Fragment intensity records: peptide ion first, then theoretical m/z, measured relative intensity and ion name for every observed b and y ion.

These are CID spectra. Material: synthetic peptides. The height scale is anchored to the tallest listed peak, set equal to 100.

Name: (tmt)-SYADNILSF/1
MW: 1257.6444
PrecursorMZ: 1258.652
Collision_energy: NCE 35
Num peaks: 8
480.266 7 b(2)
551.303 10 b(3)
666.330 85 b(4)
779.393 1 y(7)
780.373 71 b(5)
893.457 100 b(6)
1006.541 94 b(7)
1093.573 48 b(8)

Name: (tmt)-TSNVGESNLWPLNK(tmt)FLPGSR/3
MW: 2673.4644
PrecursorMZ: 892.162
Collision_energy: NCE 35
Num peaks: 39
331.218 4 b(1)
416.225 31 y(4)
418.250 4 b(2)
517.321 4 y(7)^2+
529.309 5 y(5)
532.293 22 b(3)
574.343 7 y(8)^2+
631.361 33 b(4)
676.378 11 y(6)
679.411 75 y(10)^2+
688.383 16 b(5)
772.451 44 y(11)^2+
817.425 58 b(6)
828.993 24 y(12)^2+
886.014 5 y(13)^2+
904.457 11 b(7)
929.530 36 y(14)^2+
994.052 7 y(15)^2+
1000.054 24 b(14)^2+
1018.500 35 b(8)
1022.562 25 y(16)^2+
1033.636 7 y(7)
1072.097 7 y(17)^2+
1073.589 36 b(15)^2+
1129.118 9 y(18)^2+
1130.130 96 b(16)^2+
1131.584 73 b(9)
1147.678 11 y(8)
1172.634 18 y(19)^2+
1178.657 4 b(17)^2+
1207.168 7 b(18)^2+
1250.684 24 b(19)^2+
1260.763 55 y(9)
1317.664 33 b(10)
1357.815 100 y(10)
1527.800 4 b(12)
1543.895 16 y(11)
1656.979 2 y(12)
1858.054 2 y(14)

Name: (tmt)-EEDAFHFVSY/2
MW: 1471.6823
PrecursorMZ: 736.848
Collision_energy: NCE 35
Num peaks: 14
269.113 2 y(2)
479.727 68 b(6)^2+
488.255 1 b(2)
515.250 2 y(4)
553.261 100 b(7)^2+
602.795 7 b(8)^2+
603.282 87 b(3)
646.311 34 b(9)^2+
652.309 5 y(5)
674.319 3 b(4)
821.388 28 b(5)
870.414 5 y(7)
958.447 15 b(6)
1105.515 2 b(7)

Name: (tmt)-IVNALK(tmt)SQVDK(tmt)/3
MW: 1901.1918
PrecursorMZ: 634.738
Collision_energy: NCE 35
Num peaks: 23
343.254 19 b(1)
376.276 57 y(1)
442.323 10 b(2)
491.303 14 y(2)
549.376 36 b(6)^2+
556.366 10 b(3)
581.863 16 y(6)^2+
590.371 14 y(3)
592.892 14 b(7)^2+
627.403 6 b(4)
638.405 2 y(7)^2+
656.921 28 b(8)^2+
673.924 10 y(8)^2+
706.456 17 b(9)^2+
718.430 6 y(4)
730.945 30 y(9)^2+
740.487 9 b(5)
763.969 100 b(10)^2+
780.480 65 y(10)^2+
805.462 21 y(5)
1097.745 1 b(6)
1162.720 2 y(6)
1184.777 5 b(7)

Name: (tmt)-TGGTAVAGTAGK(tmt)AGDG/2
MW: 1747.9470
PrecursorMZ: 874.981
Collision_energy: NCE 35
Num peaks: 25
331.218 2 b(1)
388.239 1 b(2)
445.261 2 b(3)
546.308 6 b(4)
617.346 14 b(5)
676.383 2 y(5)
716.414 44 b(6)
733.404 7 y(6)
751.441 8 b(13)^2+
779.951 5 b(14)^2+
787.451 13 b(7)
804.441 5 y(7)
837.465 100 b(15)^2+
844.473 5 b(8)
905.489 4 y(8)
945.520 6 b(9)
962.510 14 y(9)
1016.557 5 b(10)
1033.548 20 y(10)
1073.579 2 b(11)
1132.616 7 y(11)
1203.653 4 y(12)
1304.701 1 y(13)
1361.722 1 y(14)
1418.744 4 y(15)

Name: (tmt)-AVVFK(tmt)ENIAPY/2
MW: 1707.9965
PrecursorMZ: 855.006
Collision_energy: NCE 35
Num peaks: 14
279.134 2 y(2)
301.207 1 b(1)
400.276 2 b(2)
499.344 2 b(3)
502.339 1 b(5)^2+
566.860 3 b(6)^2+
623.882 8 b(7)^2+
680.424 34 b(8)^2+
715.942 100 b(9)^2+
764.469 6 b(10)^2+
1210.667 2 y(8)
1309.735 1 y(9)
1359.840 2 b(8)
1430.877 4 b(9)

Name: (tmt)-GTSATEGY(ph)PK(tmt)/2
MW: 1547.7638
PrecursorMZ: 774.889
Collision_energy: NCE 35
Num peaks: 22
287.192 5 b(1)
376.276 18 y(1)
388.239 11 b(2)
451.715 1 y(5)^2+
473.328 100 y(2)
475.271 18 b(3)
502.239 1 y(6)^2+
537.757 2 y(7)^2+
546.308 29 b(4)
581.273 2 y(8)^2+
631.797 4 y(9)^2+
647.356 33 b(5)
716.358 11 y(3)
776.399 3 b(6)
833.420 14 b(7)
902.422 2 y(5)
1003.470 25 y(6)
1074.507 8 y(7)
1076.450 46 b(8)
1161.539 10 y(8)
1173.503 6 b(9)
1262.587 3 y(9)